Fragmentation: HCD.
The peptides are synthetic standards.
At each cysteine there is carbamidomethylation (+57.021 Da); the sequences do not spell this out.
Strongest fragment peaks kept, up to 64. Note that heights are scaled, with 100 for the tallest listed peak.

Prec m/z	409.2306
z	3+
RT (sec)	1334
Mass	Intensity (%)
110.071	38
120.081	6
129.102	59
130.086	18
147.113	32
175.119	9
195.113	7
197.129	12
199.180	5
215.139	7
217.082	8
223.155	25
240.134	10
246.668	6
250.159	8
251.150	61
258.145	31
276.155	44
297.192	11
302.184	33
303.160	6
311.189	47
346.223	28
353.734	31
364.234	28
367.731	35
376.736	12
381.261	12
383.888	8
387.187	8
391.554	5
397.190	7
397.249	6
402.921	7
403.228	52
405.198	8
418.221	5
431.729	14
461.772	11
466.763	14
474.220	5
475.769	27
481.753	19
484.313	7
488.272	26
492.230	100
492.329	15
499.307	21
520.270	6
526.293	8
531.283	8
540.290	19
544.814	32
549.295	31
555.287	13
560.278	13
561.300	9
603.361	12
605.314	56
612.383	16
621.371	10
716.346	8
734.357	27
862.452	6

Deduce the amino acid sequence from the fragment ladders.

The neutral mass is 1224.670 Da for the 3+ precursor at m/z 409.2306.

With water plus a proton (19.018) as the starting point, the y ladder from the C-terminus reads:
y1 147.113: +128.095 = K
y2 276.155: +129.042 = E
y3 405.198: +129.043 = E
y4 492.230: +87.032 = S
y5 605.314: +113.084 = L/I
y6 734.357: +129.043 = E
y7 862.452: +128.095 = K
Last y ion to whole peptide (MH+): 363.23 = an unresolved gap

b series, reading in from the N-terminus, initial value a proton (1.007):
b2 251.150: +250.143 = a mass that would fit H + L/I
b3 364.234: +113.084 = L/I
b4 492.329: +128.095 = K
b5 621.371: +129.042 = E

Result: (250.143 Da)LKELSEEK, incomplete where a mass is shown. Mass does not tell L from I, so L stands for either.

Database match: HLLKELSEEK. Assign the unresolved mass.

250.143 = HL (calculated 250.143)
Peptide mass: 1224.671 Da (calculated).

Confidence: confident, 99%
What each peak is:
110.071 → imm(H)
129.102 → y1-18
130.086 → y1-17
147.113 → y1
217.082 → internal SE
223.155 → a2
246.668 → b4^2+
251.150 → b2
258.145 → y2-18
276.155 → y2
302.184 → b5-18^2+
303.160 → y5^2+
311.189 → b5^2+
346.223 → b3-18
364.234 → b3
367.731 → b6^2+
387.187 → y3-18
403.228 → p-18^3+
405.198 → y3
431.729 → y7^2+
466.763 → b8-18^2+
474.220 → y4-18
475.769 → b8^2+
484.313 → internal LLKE
488.272 → y8^2+
492.230 → y4
492.329 → b4
531.283 → b9-18^2+
540.290 → b9^2+
544.814 → y9^2+
603.361 → b5-18
605.314 → y5
621.371 → b5
716.346 → y6-18
734.357 → y6
862.452 → y7